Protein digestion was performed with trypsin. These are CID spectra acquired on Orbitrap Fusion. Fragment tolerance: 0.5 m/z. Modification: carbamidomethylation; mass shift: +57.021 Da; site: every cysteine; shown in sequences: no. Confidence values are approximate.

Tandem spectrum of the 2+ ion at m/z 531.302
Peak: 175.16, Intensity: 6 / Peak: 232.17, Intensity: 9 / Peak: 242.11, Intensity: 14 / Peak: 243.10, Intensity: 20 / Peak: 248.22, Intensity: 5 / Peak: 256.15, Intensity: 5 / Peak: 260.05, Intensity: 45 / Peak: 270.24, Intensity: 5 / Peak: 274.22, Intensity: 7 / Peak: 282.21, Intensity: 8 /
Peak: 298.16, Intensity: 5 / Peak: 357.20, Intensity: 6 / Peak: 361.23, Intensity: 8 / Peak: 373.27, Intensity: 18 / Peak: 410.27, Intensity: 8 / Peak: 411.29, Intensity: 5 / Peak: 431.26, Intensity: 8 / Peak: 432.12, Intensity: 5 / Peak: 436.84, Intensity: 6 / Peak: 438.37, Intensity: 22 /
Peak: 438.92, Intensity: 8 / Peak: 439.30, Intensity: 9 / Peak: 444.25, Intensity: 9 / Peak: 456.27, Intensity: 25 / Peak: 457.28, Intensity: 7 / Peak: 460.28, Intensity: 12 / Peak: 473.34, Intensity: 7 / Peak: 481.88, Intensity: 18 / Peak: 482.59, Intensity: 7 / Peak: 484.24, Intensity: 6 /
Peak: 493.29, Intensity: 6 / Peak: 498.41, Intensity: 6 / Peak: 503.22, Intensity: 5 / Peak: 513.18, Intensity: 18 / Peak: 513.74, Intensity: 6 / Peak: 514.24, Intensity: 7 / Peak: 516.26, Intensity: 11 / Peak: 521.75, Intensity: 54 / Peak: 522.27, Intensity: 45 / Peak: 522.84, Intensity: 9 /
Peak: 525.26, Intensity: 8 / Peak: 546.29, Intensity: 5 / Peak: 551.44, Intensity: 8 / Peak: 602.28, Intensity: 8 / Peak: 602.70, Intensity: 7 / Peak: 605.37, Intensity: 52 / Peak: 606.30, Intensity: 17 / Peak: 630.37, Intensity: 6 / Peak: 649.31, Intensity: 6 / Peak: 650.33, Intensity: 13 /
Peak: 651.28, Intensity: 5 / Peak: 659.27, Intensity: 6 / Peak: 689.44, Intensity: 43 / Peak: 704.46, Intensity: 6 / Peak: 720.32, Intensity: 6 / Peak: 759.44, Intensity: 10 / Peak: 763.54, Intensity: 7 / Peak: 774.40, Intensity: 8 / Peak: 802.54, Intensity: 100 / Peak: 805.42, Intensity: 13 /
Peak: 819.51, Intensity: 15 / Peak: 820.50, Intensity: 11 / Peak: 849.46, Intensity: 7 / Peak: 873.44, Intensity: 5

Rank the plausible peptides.
1) VCLSAAVLTK - almost certain, 99%

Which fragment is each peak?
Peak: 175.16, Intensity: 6 [unknown] / Peak: 232.17, Intensity: 9 [a2+] / Peak: 242.11, Intensity: 14 [b2-H2O+] / Peak: 243.10, Intensity: 20 [b2-NH3+] / Peak: 248.22, Intensity: 5 [y2+] / Peak: 256.15, Intensity: 5 [unknown] / Peak: 260.05, Intensity: 45 [b2+] / Peak: 270.24, Intensity: 5 [unknown] / Peak: 274.22, Intensity: 7 [unknown] / Peak: 282.21, Intensity: 8 [unknown] /
Peak: 298.16, Intensity: 5 [unknown] / Peak: 357.20, Intensity: 6 [unknown] / Peak: 361.23, Intensity: 8 [y3+] / Peak: 373.27, Intensity: 18 [b3+] / Peak: 410.27, Intensity: 8 [unknown] / Peak: 411.29, Intensity: 5 [unknown] / Peak: 431.26, Intensity: 8 [unknown] / Peak: 432.12, Intensity: 5 [unknown] / Peak: 436.84, Intensity: 6 [unknown] / Peak: 438.37, Intensity: 22 [unknown] /
Peak: 438.92, Intensity: 8 [unknown] / Peak: 439.30, Intensity: 9 [unknown] / Peak: 444.25, Intensity: 9 [unknown] / Peak: 456.27, Intensity: 25 [unknown] / Peak: 457.28, Intensity: 7 [unknown] / Peak: 460.28, Intensity: 12 [b4+ or y4+] / Peak: 473.34, Intensity: 7 [unknown] / Peak: 481.88, Intensity: 18 [y9++] / Peak: 482.59, Intensity: 7 [unknown] / Peak: 484.24, Intensity: 6 [unknown] /
Peak: 493.29, Intensity: 6 [unknown] / Peak: 498.41, Intensity: 6 [unknown] / Peak: 503.22, Intensity: 5 [unknown] / Peak: 513.18, Intensity: 18 [b5-H2O+] / Peak: 513.74, Intensity: 6 [unknown] / Peak: 514.24, Intensity: 7 [unknown] / Peak: 516.26, Intensity: 11 [unknown] / Peak: 521.75, Intensity: 54 [unknown] / Peak: 522.27, Intensity: 45 [p-H2O++] / Peak: 522.84, Intensity: 9 [unknown] /
Peak: 525.26, Intensity: 8 [unknown] / Peak: 546.29, Intensity: 5 [unknown] / Peak: 551.44, Intensity: 8 [unknown] / Peak: 602.28, Intensity: 8 [b6+] / Peak: 602.70, Intensity: 7 [unknown] / Peak: 605.37, Intensity: 52 [unknown] / Peak: 606.30, Intensity: 17 [unknown] / Peak: 630.37, Intensity: 6 [unknown] / Peak: 649.31, Intensity: 6 [unknown] / Peak: 650.33, Intensity: 13 [unknown] /
Peak: 651.28, Intensity: 5 [unknown] / Peak: 659.27, Intensity: 6 [unknown] / Peak: 689.44, Intensity: 43 [y7+] / Peak: 704.46, Intensity: 6 [unknown] / Peak: 720.32, Intensity: 6 [unknown] / Peak: 759.44, Intensity: 10 [unknown] / Peak: 763.54, Intensity: 7 [unknown] / Peak: 774.40, Intensity: 8 [unknown] / Peak: 802.54, Intensity: 100 [y8+] / Peak: 805.42, Intensity: 13 [unknown] /
Peak: 819.51, Intensity: 15 [unknown] / Peak: 820.50, Intensity: 11 [unknown] / Peak: 849.46, Intensity: 7 [unknown] / Peak: 873.44, Intensity: 5 [unknown]

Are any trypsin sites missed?
Zero missed sites.

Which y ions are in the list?
y2, y3, y7, y8 and y9.

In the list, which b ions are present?
b2, b3 and b6.